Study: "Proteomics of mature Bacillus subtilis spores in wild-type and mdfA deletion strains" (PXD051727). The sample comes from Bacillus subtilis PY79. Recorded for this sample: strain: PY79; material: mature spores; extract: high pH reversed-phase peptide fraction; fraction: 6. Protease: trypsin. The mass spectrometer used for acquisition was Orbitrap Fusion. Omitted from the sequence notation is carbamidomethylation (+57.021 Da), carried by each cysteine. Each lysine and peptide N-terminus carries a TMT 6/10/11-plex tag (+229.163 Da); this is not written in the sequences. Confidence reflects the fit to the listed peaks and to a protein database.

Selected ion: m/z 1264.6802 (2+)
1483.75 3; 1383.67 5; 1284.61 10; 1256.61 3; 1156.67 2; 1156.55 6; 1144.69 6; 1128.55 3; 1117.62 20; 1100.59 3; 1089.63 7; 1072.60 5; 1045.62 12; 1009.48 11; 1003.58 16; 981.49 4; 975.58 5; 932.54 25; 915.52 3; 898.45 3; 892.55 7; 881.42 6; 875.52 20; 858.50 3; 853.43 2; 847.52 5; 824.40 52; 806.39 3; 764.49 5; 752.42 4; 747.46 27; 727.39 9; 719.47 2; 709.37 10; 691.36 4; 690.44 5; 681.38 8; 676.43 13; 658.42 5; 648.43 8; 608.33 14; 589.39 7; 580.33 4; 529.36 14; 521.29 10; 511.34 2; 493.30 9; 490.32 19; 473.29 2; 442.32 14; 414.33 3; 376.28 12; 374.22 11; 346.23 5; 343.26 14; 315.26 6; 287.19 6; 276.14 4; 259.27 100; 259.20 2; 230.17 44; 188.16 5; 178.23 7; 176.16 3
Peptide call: GSFSTN(deam)GQFQVVIGQGTVNK isolated at M+1 - probable
Chemical formula: C106[13C]8H181N27[15N]2O35; Theoretical neutral mass: 2526.3484 Da; Share of listed intensity explained: 57%; Bond coverage: 19 of 19; Source protein: PTS system trehalose-specific EIIBC component (treP, P39794); Organism: Bacillus subtilis; Order not fixed by the main ion series: none
Fragment annotation: 230.17 = intact tag; 259.20 = a1; 276.14 = QF internal; 287.19 = b1; 346.23 = a2; 374.22 = b2; 376.28 = y1; 473.29 = y2-NH3; 490.32 = y2; 493.30 = a3; 521.29 = b3; 580.33 = a4; 589.39 = y3; 608.33 = b4; 681.38 = a5; 690.44 = y4; 691.36 = b5-H2O; 709.37 = b5; 747.46 = y5; 806.39 = b6-H2O; 824.40 = b6; 853.43 = a7; 858.50 = y6-NH3; 875.52 = y6; 881.42 = b7; 915.52 = y7-NH3; 932.54 = y7; 981.49 = a8; 1009.48 = b8; 1045.62 = y8; 1128.55 = a9; 1144.69 = y9; 1156.55 = b9; 1256.61 = a10; 1284.61 = b10; 1383.67 = b11